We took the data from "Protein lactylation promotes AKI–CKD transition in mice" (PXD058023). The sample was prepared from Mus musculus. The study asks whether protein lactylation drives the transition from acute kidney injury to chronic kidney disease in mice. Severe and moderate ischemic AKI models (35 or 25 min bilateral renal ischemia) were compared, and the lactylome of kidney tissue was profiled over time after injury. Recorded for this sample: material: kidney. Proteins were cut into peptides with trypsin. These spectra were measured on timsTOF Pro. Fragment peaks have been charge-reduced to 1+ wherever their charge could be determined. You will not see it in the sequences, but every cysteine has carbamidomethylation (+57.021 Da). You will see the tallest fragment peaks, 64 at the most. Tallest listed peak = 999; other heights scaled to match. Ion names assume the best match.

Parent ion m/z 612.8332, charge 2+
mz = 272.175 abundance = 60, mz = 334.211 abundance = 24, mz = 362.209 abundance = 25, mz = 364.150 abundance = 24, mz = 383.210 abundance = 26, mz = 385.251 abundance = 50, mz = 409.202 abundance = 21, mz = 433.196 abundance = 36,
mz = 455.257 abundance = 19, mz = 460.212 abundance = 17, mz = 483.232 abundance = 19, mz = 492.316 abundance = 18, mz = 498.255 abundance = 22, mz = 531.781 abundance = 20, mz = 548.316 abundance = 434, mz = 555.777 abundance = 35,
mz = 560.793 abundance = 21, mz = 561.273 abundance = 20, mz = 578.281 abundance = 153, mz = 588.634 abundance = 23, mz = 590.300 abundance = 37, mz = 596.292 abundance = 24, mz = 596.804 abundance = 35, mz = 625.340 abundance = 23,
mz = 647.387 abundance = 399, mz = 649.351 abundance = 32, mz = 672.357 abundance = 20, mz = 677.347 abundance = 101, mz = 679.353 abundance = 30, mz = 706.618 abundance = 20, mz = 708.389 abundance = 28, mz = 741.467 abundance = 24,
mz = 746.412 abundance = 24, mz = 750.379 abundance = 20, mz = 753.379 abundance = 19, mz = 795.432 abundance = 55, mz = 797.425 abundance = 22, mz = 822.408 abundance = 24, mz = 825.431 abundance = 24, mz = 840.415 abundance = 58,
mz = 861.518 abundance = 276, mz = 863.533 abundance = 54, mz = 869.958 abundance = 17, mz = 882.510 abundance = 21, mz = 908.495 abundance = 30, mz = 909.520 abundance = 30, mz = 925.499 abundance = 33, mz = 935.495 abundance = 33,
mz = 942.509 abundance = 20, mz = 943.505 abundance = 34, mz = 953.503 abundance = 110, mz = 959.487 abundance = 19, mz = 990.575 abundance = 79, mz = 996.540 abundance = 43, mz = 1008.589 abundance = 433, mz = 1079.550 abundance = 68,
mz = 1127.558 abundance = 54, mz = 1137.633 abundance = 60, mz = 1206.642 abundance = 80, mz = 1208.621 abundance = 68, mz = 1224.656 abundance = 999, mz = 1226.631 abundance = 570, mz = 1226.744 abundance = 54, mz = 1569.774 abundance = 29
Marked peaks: y2 at 272.175; FK[hydroxyisobutyryl]-CO internal at 334.211; FK[hydroxyisobutyryl] internal at 362.209; b3 at 364.150; y3 at 385.251; y4 at 548.316; b4 at 578.281; y5 at 647.387; a5 at 649.351; b5 at 677.347; b6-H2O at 822.408; b6 at 840.415; y6 at 861.518; a7 at 925.499; b7-H2O at 935.495; b7 at 953.503; y7 at 1008.589; y8 at 1137.633; precursor at 1224.656
Interpretation: SEFK[hydroxyisobutyryl]VYLPR
Chance of being right: 90%
Elemental formula: C58H89N13O16
Monoisotopic mass: 1223.6550 Da
Precursor mass error: -2.6 ppm
Share of listed intensity explained: 63%
Backbone bonds with an ion: 7 of 8
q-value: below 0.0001
Protein's organism: Mus musculus
Neutral mass: 1223.652 Da